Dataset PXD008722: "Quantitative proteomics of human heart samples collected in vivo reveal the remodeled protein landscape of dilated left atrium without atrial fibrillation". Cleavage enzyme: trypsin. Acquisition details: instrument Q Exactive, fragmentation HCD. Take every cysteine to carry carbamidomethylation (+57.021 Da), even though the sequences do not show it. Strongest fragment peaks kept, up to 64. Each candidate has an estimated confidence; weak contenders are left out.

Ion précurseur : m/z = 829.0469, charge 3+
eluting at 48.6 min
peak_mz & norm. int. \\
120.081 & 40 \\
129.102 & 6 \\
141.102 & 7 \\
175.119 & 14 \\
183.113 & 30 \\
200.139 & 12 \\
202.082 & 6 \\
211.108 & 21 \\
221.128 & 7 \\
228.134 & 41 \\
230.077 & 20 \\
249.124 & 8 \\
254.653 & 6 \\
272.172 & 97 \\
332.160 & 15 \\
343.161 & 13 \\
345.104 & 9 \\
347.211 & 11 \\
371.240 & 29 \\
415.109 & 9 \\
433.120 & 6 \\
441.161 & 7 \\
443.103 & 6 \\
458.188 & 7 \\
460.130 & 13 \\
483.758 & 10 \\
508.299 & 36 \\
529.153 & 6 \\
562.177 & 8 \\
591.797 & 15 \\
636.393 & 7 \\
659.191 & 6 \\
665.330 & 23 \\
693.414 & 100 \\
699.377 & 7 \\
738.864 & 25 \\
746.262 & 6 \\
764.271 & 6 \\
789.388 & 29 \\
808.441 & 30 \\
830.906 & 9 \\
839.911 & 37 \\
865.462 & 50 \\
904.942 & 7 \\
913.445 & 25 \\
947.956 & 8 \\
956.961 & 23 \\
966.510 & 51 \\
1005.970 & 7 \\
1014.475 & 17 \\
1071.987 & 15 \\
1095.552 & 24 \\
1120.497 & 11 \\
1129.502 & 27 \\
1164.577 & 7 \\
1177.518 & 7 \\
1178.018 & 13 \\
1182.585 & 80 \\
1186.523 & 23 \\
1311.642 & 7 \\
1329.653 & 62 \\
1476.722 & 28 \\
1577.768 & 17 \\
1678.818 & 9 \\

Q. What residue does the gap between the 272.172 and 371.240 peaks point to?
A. A gap of 99.068 fits valine (V), residue mass 99.068.

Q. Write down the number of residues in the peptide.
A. 22 residues long.

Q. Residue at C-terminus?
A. Arginine, symbol R.

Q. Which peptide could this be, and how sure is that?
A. INDDDSFTTFFSETGN[Deamidated]GKHVPR
Match probability: 99%

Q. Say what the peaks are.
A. 120.08 (imm(F)), 175.12 (y1), 200.14 (a2), 202.08 (internal-ND-CO), 211.11 (b2-NH3), 221.13 (internal-FT-CO), 228.13 (b2), 230.08 (internal-ND), 249.12 (internal-FT), 254.65 (y4++), 272.17 (y2), 343.16 (b3), 345.10 (internal-NDD), 347.21 (y6++), 371.24 (y3), 433.12 (internal-DDDS), 441.16 (b4-NH3), 458.19 (b4), 460.13 (internal-NDDD), 483.76 (y9++), 508.30 (y4), 591.80 (y11++), 636.39 (y5), 665.33 (y12++), 693.41 (y6), 738.86 (y13++), 789.39 (y14++), 808.44 (y7), 830.91 (y15-H2O++), 839.91 (y15++), 865.46 (y8), 913.45 (y16++), 947.96 (y17-H2O++), 956.96 (y17++), 966.51 (y9), 1005.97 (y18-NH3++), 1014.48 (y18++), 1071.99 (y19++), 1095.55 (y10), 1120.50 (y20-H2O++), 1129.50 (y20++), 1164.58 (y11-H2O), 1177.52 (y21-H2O++), 1178.02 (y21-NH3++), 1182.59 (y11), 1186.52 (y21++), 1311.64 (y12-H2O), 1329.65 (y12), 1476.72 (y13), 1577.77 (y14), 1678.82 (y15)

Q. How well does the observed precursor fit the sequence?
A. The computed m/z is 829.0471; the error is therefore -0.2 ppm.

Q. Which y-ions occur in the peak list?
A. y1, y2, y3, y4, y5, y6, y7, y8, y9, y10, y11, y12, y13, y14, y15, y16, y17, y18, y19, y20 and y21.

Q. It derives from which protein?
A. Tubulin alpha-8 chain (TUBA8, Q9NY65), residues 43 to 64.